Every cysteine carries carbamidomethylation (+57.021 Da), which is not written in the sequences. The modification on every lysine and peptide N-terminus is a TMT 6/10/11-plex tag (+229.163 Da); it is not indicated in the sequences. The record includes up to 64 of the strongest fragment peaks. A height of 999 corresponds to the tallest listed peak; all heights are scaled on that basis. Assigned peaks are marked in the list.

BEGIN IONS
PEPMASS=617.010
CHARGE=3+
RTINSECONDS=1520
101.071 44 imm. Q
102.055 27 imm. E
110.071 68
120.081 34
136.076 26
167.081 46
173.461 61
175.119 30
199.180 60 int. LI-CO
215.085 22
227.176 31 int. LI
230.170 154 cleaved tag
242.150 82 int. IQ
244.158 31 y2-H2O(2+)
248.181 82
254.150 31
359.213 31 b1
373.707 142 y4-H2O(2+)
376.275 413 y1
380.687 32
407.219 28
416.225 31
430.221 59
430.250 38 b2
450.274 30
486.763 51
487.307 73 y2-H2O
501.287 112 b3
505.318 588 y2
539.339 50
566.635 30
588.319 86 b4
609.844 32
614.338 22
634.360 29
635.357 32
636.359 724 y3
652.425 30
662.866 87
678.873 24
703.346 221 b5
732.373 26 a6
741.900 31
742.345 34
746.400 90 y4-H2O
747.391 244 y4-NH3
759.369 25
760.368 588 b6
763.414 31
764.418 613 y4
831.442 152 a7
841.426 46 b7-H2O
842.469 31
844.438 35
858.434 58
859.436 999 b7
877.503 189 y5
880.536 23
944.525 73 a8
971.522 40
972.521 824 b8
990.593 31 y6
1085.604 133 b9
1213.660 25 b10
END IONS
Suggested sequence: EAASN[Deamidated]GVLIQMEK (very strong)
Calculated monoisotopic mass: 1848.0068 Da
Share of listed intensity explained: 84%
Cleavages seen: 12 of 12
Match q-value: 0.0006
Species: Homo sapiens
Measured neutral mass: 1848.008 Da
Order not shown by the fragments: none

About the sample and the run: Sample source (organism): Homo sapiens. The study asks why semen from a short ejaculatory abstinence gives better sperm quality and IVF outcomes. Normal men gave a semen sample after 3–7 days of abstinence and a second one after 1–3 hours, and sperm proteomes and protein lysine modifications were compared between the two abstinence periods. The sample: material: sperm from semen; clinical group: normal. Proteins were subjected to digestion with trypsin. Mass spectrometer: Orbitrap Fusion. Fragmentation method: HCD.